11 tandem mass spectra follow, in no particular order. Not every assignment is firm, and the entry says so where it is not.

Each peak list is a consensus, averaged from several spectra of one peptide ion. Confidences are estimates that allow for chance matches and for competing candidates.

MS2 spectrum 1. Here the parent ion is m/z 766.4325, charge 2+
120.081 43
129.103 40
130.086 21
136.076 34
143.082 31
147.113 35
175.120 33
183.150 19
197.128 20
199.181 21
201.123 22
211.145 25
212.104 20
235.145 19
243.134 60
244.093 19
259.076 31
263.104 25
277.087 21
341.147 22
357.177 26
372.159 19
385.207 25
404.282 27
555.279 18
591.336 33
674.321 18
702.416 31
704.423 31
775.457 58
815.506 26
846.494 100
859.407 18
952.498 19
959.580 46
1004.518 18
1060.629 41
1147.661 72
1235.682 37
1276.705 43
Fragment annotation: 147.113 = y1, 591.336 = y5, 704.423 = y6, 775.457 = y7, 846.494 = y8, 959.580 = y9, 1060.629 = y10, 1147.661 = y11, 1276.705 = y12, 143.082 = b2, 385.207 = b4, 129.103 = y1-H2O, 130.086 = y1-NH3, 555.279 = b6-H2O, 243.134 = internal LE
Best candidate: AALESTLAAITESL(me)K
ID confidence: confident
Modifications: methylation on L14; Calculated mass: 1530.8505 Da; Share of listed intensity explained: 52%; Bonds covered: 10 of 14

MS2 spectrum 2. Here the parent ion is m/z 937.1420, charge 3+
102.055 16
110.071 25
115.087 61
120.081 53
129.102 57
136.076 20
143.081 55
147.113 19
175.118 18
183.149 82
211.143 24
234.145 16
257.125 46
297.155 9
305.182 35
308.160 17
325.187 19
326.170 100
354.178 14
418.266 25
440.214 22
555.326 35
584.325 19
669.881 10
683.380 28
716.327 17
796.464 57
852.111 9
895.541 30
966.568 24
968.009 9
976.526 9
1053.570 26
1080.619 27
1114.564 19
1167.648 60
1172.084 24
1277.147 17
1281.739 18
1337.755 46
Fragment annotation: 147.113 = y1, 234.145 = y2, 305.182 = y3, 418.266 = y4, 555.326 = y5, 683.380 = y6, 796.464 = y7, 895.541 = y8, 966.568 = y9, 1080.619 = y10, 1167.648 = y11, 584.325 = y11++, 1337.755 = y13, 976.526 = y19++, 1114.564 = y21++, 1172.084 = y22++, 1277.147 = y24++, 143.081 = b1, 257.125 = b2, 354.178 = b3, 129.102 = y1-H2O, 968.009 = y19-NH3++, 115.087 = a1, 183.149 = internal PI-CO, 211.143 = internal PI, 325.187 = internal NPI, 326.170 = internal PID, 440.214 = internal NPID, 716.327 = internal PIDFEN, 102.055 = immonium E, 110.071 = immonium H, 120.081 = immonium F
Best candidate: (carb)-VNPIDFENSEGNLGLSNAVLQHLASK
ID confidence: confident
Modifications: carbamylation on the N-terminus; Calculated mass: 2808.4042 Da; Share of listed intensity explained: 90%; Bonds covered: 18 of 25

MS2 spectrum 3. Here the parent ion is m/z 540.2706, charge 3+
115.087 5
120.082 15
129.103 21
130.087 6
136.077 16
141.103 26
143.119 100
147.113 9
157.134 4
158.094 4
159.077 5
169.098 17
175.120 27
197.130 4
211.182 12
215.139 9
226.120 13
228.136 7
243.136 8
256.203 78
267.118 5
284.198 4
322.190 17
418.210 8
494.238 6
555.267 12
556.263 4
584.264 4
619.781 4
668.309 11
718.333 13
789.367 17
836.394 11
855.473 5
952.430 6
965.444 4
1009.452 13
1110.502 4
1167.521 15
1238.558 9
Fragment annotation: 175.120 = y1, 418.210 = y3, 555.267 = y4, 718.333 = y5, 789.367 = y6, 952.430 = y7, 1009.452 = y8, 1110.502 = y9, 1167.521 = y10, 584.264 = y10++, 1238.558 = y11, 619.781 = y11++, 668.309 = y12++, 284.198 = b2, 158.094 = y1-NH3, 143.119 = a1, 256.203 = a2, 141.103 = internal PA-CO, 159.077 = internal GT, 169.098 = internal PA, 226.120 = internal PAG, 136.077 = immonium Y, 556.263 = y4 isotope
Best candidate: (cam)-LIPAGTGYAYHQDR
ID confidence: confident
Modifications: carbamidomethylation on the N-terminus; Calculated mass: 1617.7900 Da; Share of listed intensity explained: 74%; Bonds covered: 11 of 13

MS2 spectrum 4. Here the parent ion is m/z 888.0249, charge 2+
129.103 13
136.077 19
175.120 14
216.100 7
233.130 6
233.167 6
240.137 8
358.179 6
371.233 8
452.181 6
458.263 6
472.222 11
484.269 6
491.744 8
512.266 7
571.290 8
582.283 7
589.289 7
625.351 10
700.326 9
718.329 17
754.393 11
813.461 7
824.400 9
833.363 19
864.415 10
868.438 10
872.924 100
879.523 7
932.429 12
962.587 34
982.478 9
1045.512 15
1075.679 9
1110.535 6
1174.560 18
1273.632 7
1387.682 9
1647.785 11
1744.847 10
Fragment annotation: 962.587 = y9, 1075.679 = y10, 371.233 = b3, 813.461 = b7, 129.103 = y1-H2O, 240.137 = b2-H2O, 879.523 = precursor-NH3++
Best candidate: EKLESLLPLHLGQVAK
ID confidence: possible

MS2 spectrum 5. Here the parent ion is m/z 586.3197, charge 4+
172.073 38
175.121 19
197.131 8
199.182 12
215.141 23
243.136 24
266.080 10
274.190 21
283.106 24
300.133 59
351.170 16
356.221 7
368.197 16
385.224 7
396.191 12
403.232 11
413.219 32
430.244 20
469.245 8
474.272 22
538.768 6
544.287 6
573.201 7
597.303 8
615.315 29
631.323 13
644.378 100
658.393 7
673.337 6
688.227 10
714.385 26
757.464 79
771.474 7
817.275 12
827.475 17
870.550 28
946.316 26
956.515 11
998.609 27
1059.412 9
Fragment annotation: 175.121 = y1, 274.190 = y2, 403.232 = y3, 474.272 = y4, 644.378 = y6, 757.464 = y7, 870.550 = y8, 998.609 = y9, 385.224 = y3-H2O
Best candidate: AAMSGMLSPELKQQIIGLAEVR
ID confidence: probable
Modifications: none; Calculated mass: 2341.2498 Da; Share of listed intensity explained: 38%; Bonds covered: 8 of 21

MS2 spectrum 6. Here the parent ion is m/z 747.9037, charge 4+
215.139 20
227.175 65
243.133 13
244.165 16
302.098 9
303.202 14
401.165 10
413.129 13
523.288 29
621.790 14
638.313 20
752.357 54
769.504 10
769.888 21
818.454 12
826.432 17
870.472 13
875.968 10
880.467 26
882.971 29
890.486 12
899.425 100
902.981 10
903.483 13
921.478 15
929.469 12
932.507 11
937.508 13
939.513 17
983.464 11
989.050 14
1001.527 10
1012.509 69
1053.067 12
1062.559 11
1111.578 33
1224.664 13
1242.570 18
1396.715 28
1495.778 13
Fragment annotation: 303.202 = y3, 523.288 = y5, 638.313 = y6, 752.357 = y7, 899.425 = y8, 1012.509 = y9, 1111.578 = y10, 1224.664 = y11, 1396.715 = y13, 1495.778 = y14, 921.478 = y25+++, 227.175 = b2, 882.971 = b16++, 939.513 = b17++, 989.050 = b18++, 215.139 = internal LE-CO, 243.133 = internal LE
Best candidate: ILENGEVKPLDVK(cm)VGDIVIFNDGYGVK
ID confidence: probable
Modifications: carboxymethylation on K13; Calculated mass: 2987.5856 Da; Share of listed intensity explained: 64%; Bonds covered: 11 of 26

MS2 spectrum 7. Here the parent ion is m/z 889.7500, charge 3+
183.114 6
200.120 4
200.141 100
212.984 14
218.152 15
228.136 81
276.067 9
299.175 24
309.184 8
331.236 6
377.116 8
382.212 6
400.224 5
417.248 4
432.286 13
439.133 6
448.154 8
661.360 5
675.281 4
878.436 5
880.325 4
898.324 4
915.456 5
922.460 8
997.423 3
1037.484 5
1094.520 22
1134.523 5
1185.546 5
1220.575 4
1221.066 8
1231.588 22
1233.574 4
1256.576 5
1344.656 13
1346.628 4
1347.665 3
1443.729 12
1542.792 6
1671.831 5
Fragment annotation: 218.152 = y2, 331.236 = y3, 432.286 = y4, 661.360 = y6, 922.460 = y8, 1037.484 = y9, 1094.520 = y10, 1231.588 = y11, 1344.656 = y12, 1443.729 = y13, 1542.792 = y14, 1671.831 = y15, 915.456 = y17++, 1134.523 = y20++, 1220.575 = y22++, 228.136 = b2, 299.175 = b3, 400.224 = b4, 675.281 = b6, 382.212 = b4-H2O, 200.141 = a2, 276.067 = internal C(cam)D, 377.116 = internal TC(cam)D, 439.133 = internal C(cam)DY, 448.154 = internal ATC(cam)D, 1221.066 = y22++ isotope
Best candidate: (cam)-VAATC(cam)DYSAEVVLHGDNFNDTIAK
ID confidence: confident
Modifications: carbamidomethylation on the N-terminus and carbamidomethylation on C5; Calculated mass: 2666.2282 Da; Share of listed intensity explained: 85%; Bonds covered: 17 of 23

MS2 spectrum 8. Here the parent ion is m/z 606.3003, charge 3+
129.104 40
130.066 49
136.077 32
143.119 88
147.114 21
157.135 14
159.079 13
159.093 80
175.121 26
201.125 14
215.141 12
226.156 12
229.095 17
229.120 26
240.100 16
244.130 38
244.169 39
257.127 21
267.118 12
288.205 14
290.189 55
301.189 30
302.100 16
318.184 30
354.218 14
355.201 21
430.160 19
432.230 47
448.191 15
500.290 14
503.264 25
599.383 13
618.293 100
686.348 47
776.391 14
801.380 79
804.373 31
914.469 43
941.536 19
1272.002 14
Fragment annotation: 147.114 = y1, 244.169 = y2, 500.290 = y4, 686.348 = y6, 801.380 = y7, 914.469 = y8, 318.184 = b2, 432.230 = b3, 503.264 = b4, 618.293 = b5, 804.373 = b6, 129.104 = y1-H2O, 226.156 = y2-H2O, 354.218 = y3-H2O, 355.201 = y3-NH3, 143.119 = a1, 290.189 = a2, 201.125 = internal ID-CO, 229.120 = internal ID, 257.127 = internal QQ, 302.100 = internal DGE, 430.160 = internal DGEQ, 448.191 = internal FNAD, 159.093 = immonium W
Best candidate: (cam)-IFNADWVIDGEQQPK
ID confidence: confident
Modifications: carbamidomethylation on the N-terminus; Calculated mass: 1815.8792 Da; Share of listed intensity explained: 73%; Bonds covered: 11 of 14

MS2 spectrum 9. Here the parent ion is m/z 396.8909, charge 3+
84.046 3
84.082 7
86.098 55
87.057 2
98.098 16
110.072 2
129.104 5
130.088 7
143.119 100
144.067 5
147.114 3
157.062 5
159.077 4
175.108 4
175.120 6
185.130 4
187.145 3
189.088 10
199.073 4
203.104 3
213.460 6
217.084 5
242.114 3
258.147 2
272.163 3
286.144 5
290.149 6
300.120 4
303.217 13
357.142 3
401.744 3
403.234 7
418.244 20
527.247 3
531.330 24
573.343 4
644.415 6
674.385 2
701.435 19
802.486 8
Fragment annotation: 147.114 = y1, 303.217 = y2, 418.244 = y3, 531.330 = y4, 644.415 = y5, 701.435 = y6, 802.486 = y7, 401.744 = y7++, 286.144 = b2, 129.104 = y1-H2O, 130.088 = y1-NH3, 527.247 = b5-H2O, 143.119 = a1, 258.147 = a2, 159.077 = internal TG, 175.108 = internal TT-CO, 189.088 = internal DT-CO, 199.073 = internal DT-H2O, 203.104 = internal TT, 217.084 = internal DT, 272.163 = internal TGL, 84.082 = immonium K-NH3, 86.098 = immonium L/I
Best candidate: (cam)-LDTTGLIDRK
ID confidence: probable
Other contenders: LD(cam)TTGLIDRK - unlikely
Modifications: carbamidomethylation on the N-terminus; Calculated mass: 1187.6510 Da; Share of listed intensity explained: 79%; Bonds covered: 8 of 9

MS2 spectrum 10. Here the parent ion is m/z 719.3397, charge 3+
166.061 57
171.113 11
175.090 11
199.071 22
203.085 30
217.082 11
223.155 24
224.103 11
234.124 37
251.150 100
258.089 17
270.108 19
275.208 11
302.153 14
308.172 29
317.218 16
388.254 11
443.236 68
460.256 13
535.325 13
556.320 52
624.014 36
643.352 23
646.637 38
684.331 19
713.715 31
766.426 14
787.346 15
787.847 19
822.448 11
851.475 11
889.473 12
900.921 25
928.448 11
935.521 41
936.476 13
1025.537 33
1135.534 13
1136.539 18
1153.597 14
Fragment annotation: 443.236 = y4, 556.320 = y5, 643.352 = y6, 251.150 = b2, 308.172 = b3, 223.155 = a2
Best candidate: IHGLADCM(cam)QGEM(cam)ISLPGNR
ID confidence: likely

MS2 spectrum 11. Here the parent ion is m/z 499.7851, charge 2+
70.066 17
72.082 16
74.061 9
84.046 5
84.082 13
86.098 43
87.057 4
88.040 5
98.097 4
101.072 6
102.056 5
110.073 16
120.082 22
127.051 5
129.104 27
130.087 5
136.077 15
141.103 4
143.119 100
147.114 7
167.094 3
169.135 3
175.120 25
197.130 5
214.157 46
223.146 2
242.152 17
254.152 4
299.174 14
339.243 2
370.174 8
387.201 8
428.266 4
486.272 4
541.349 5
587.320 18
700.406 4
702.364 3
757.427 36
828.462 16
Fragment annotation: 175.120 = y1, 387.201 = y3, 486.272 = y4, 587.320 = y5, 700.406 = y6, 757.427 = y7, 828.462 = y8, 242.152 = b2, 299.174 = b3, 370.174 = y3-NH3, 143.119 = a1, 214.157 = a2, 169.135 = internal VP-CO, 197.130 = internal VP, 70.066 = immonium P, 72.082 = immonium V, 74.061 = immonium T, 86.098 = immonium L/I, 88.040 = immonium D
Best candidate: (cam)-LAGITVPDR
ID confidence: confident
Modifications: carbamidomethylation on the N-terminus; Calculated mass: 997.5556 Da; Share of listed intensity explained: 71%; Bonds covered: 7 of 8

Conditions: The biological material was derived from Escherichia coli. The data were collected using HCD fragmentation.